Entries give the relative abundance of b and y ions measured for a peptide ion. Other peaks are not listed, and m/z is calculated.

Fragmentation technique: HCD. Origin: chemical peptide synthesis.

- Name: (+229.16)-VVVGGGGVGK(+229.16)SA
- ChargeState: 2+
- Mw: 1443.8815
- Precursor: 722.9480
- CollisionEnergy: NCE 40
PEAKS
329.239  100.0 <b1>
428.307  71.0 <b2>
918.521  34.0 <y9>
591.366  26.0 <y4>
527.375  23.0 <b3>
1017.589  22.0 <y10>
1116.657  17.0 <y11>
755.461  12.0 <b7>
861.499  11.0 <y8>
584.397  9.0 <b4>
534.345  8.0 <y3>
634.908  8.0 <b10(2+)>
690.435  8.0 <y5>
641.418  7.0 <b5>
747.456  7.0 <y6>
804.478  7.0 <y7>
854.530  7.0 <b8>
698.440  6.0 <b6>
911.551  5.0 <b9>
678.424  4.0 <b11(2+)>
$$$$

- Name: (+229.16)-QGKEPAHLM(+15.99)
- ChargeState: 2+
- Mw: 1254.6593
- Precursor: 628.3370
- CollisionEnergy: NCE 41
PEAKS
489.272  100.0 <b7(2+)>
672.388  67.0 <b4>
166.053  59.0 <y1>
840.478  54.0 <b6>
279.137  53.0 <y2>
416.196  42.0 <y3>
543.345  28.0 <b3>
584.286  18.0 <y5>
769.441  16.0 <b5>
545.814  15.0 <b8(2+)>
977.537  7.0 <b7>
336.698  6.0 <b4(2+)>
$$$$

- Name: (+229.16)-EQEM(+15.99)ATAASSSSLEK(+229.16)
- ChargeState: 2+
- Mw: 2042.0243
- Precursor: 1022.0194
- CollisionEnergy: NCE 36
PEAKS
376.276  100.0 <y1>
359.213  71.0 <b1>
616.314  60.0 <b3>
487.271  40.0 <b2>
505.318  40.0 <y2>
966.531  29.0 <y7>
1037.568  21.0 <y8>
1108.605  21.0 <y9>
705.434  20.0 <y4>
879.498  18.0 <y6>
618.402  17.0 <y3>
792.466  17.0 <y5>
1209.652  12.0 <y10>
763.349  7.0 <b4>
834.386  6.0 <b5>
935.434  6.0 <b6>
1280.690  6.0 <y11>
1077.508  4.0 <b8>
$$$$

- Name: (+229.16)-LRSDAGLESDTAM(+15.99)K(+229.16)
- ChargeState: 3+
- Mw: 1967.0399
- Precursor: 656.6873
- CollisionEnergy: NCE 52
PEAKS
351.211  100.0 <b4(2+)>
376.276  52.0 <y1>
415.240  27.0 <b6(2+)>
343.254  26.0 <b1>
250.181  18.0 <b2(2+)>
701.414  17.0 <b4>
829.473  13.0 <b6>
471.782  10.0 <b7(2+)>
536.303  10.0 <b8(2+)>
386.729  8.0 <b5(2+)>
637.333  8.0 <b10(2+)>
293.697  6.0 <b3(2+)>
499.355  6.0 <b2>
523.311  3.0 <y2>
586.387  3.0 <b3>
772.451  3.0 <b5>
942.557  3.0 <b7>
579.819  2.0 <b9(2+)>
1273.659  2.0 <b10>
262.159  1.0 <y2(2+)>
1071.600  1.0 <b8>
$$$$

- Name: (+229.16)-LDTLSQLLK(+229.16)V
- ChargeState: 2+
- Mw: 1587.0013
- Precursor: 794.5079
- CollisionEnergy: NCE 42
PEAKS
458.281  100.0 <b2>
887.504  61.0 <b6>
559.329  58.0 <b3>
475.344  54.0 <y2>
672.413  40.0 <b4>
588.428  38.0 <y3>
759.445  37.0 <b5>
343.254  35.0 <b1>
1000.588  32.0 <b7>
1113.672  20.0 <b8>
701.512  18.0 <y4>
916.603  18.0 <y6>
1130.735  13.0 <y8>
829.571  11.0 <y5>
735.968  10.0 <b9(2+)>
1029.687  9.0 <y7>
1245.762  9.0 <y9>
$$$$

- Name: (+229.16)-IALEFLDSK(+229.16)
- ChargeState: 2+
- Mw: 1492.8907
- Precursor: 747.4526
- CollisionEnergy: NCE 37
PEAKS
463.308  100.0 <y2>
414.291  58.0 <b2>
343.254  54.0 <b1>
656.418  49.0 <b4>
527.375  32.0 <b3>
1031.597  30.0 <b7>
1151.651  28.0 <y8>
578.335  25.0 <y3>
838.487  25.0 <y5>
803.486  23.0 <b5>
691.419  18.0 <y4>
967.530  18.0 <y6>
376.276  17.0 <y1>
1080.614  14.0 <y7>
916.570  11.0 <b6>
1118.630  4.0 <b8>
$$$$